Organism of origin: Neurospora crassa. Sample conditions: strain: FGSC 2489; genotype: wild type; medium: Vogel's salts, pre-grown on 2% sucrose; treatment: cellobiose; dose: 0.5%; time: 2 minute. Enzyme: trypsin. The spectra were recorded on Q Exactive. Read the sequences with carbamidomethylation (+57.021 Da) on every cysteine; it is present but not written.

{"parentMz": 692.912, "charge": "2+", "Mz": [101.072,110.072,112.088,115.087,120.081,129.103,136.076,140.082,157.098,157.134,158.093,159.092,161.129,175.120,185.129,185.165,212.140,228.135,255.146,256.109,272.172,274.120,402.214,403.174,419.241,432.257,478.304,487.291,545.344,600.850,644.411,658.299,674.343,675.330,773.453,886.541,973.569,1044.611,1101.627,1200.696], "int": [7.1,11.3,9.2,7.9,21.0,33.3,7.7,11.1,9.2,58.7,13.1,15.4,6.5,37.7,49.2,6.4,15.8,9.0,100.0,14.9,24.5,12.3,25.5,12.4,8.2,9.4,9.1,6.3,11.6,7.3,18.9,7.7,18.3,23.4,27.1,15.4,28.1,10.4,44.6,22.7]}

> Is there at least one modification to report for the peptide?
None.

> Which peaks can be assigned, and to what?
112.088 immonium R-NH3, 129.103 int. VG-CO, 157.098 int. VG, 157.134 a2, 158.093 y1-NH3, 175.120 y1, 185.129 b2, 228.135 int. VGA, 432.257 y3, 487.291 y8 2+, 545.344 y4, 600.850 y11 2+, 644.411 y5, 773.453 y6, 886.541 y7, 973.569 y8, 1044.611 y9, 1101.627 y10, 1200.696 y11

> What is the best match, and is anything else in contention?
AIVGASLEVIKER
Reliability: very strong, 99%
Alternative assignments: none

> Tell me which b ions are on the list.
b2.